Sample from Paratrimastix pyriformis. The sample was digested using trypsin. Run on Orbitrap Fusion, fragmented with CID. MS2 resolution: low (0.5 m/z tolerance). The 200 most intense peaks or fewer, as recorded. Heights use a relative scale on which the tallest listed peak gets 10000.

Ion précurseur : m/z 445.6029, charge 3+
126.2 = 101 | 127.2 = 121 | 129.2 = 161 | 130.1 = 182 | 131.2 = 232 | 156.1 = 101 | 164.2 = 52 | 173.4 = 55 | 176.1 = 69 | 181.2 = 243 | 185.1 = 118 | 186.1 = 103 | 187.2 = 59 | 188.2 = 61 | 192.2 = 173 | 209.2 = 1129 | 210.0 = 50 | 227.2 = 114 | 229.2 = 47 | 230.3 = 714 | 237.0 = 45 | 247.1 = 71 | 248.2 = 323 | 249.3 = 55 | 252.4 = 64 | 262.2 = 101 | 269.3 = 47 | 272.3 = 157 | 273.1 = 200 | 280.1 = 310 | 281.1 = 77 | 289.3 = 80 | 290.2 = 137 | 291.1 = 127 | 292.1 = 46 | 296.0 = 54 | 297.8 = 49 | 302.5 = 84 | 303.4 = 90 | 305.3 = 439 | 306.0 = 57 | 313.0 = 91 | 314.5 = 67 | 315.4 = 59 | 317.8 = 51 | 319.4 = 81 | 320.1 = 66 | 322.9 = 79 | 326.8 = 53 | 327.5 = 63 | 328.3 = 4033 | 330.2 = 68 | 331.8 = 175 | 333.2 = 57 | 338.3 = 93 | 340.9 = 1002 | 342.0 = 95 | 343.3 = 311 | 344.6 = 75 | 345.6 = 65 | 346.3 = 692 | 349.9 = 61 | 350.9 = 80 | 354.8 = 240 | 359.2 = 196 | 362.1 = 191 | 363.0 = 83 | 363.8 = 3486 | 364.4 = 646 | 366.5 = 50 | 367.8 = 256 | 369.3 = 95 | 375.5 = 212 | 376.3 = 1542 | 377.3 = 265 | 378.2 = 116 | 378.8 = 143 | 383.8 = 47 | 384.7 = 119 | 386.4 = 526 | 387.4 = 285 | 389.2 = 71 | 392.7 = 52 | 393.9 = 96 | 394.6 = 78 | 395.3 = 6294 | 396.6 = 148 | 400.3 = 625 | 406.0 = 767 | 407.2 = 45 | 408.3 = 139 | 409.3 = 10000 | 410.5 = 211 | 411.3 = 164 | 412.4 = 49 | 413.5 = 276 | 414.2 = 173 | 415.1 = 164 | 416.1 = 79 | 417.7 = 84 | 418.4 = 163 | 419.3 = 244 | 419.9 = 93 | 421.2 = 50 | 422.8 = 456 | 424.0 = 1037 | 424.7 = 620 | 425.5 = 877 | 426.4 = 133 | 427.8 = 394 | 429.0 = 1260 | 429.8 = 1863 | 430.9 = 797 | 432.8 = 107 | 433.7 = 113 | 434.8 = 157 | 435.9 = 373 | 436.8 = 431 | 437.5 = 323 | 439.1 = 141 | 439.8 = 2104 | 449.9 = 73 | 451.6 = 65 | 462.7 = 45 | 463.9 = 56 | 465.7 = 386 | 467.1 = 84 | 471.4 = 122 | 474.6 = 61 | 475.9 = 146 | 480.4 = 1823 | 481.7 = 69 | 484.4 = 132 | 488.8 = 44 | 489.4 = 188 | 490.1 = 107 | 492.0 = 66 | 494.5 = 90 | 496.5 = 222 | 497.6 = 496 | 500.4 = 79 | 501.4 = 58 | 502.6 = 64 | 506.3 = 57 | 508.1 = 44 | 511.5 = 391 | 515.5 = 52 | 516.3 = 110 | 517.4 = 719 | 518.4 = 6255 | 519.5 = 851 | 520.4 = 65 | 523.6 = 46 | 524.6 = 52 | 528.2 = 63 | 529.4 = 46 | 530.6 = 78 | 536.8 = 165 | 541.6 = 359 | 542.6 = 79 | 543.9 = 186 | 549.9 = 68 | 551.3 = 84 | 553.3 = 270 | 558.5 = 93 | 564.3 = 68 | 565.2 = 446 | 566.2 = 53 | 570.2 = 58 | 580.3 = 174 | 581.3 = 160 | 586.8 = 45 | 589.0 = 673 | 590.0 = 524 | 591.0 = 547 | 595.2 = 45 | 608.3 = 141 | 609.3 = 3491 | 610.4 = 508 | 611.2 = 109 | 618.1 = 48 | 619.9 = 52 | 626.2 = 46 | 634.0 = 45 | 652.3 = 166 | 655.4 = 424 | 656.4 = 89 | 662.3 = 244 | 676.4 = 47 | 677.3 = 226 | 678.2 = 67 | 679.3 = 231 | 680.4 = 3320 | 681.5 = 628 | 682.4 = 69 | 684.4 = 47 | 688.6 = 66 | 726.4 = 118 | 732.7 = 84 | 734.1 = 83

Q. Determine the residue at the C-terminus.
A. Lysine, i.e. K.

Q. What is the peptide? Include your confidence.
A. [+229.1629]-LHEAHAAK[+229.1629] - 99%

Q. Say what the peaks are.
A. 376.3 = y1 | 518.4 = y3 | 655.4 = y4 | 328.3 = y4^2 | 363.8 = y5^2 | 343.3 = b1 | 609.3 = b3 | 680.4 = b4 | 340.9 = b4^2 | 409.3 = b5^2 | 480.4 = b2 or b7^2 | 439.8 = prec-H2O^3 | 377.3 = y1 13C | 519.5 = y3 13C | 610.4 = b3 13C | 656.4 = y4 13C | 681.5 = b4 13C

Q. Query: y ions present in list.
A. y1, y3, y4 and y5.

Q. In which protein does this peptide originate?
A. Tail specific protease domain-containing protein (PAPYR_5963, A0ABQ8UIP2), residues 524 to 531; number of other genes with the same peptide: 1.

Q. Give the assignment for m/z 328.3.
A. The ion y4^2 accounts for m/z 328.3: the last 4 residues (HAAK), charge 2+.